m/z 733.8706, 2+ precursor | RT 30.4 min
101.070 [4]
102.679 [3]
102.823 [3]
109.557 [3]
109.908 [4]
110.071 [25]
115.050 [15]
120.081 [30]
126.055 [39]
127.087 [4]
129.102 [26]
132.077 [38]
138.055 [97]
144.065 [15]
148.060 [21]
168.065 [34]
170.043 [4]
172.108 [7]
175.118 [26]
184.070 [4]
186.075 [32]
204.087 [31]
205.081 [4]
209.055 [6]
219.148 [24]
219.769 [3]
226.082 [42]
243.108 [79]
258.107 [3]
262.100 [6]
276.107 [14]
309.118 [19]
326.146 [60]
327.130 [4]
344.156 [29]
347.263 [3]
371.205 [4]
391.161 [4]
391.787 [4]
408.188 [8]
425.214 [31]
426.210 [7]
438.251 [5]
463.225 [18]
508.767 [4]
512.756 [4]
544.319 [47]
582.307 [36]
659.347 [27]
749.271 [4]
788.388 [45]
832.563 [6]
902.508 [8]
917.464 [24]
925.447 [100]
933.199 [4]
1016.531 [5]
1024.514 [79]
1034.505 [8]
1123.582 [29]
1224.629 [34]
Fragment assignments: 101.070 [Q immonium], 110.071 [H immonium], 175.118 [y1], 226.082 [b2-NH3], 243.108 [b2], 326.146 [b3-H2O], 327.130 [b3-NH3], 344.156 [b3], 425.214 [b4-H2O], 463.225 [y8^2], 512.756 [y9^2], 544.319 [y5], 659.347 [y6], 788.388 [y7], 925.447 [y8], 1024.514 [y9], 1123.582 [y10], 1224.629 [y11]
Top candidate: NQTVVHEDNAAIR
Probability: 0.99
Calculated mass: 1465.7274 Da
Intensity explained: 52%
Bond coverage: 8 of 12
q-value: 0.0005
Taxon: Bacillus subtilis
Stretches of unproven order: N1-Q2, N9-I12

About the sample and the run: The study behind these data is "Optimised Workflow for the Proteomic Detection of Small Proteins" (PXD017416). The material is from Bacillus subtilis subsp. subtilis str. 168. The sample: strain: 168 trp+; material: cells (intracellular proteins); extract: Lys-C digest; method: Q Exactive, HCD. Ion dissociation was performed by HCD.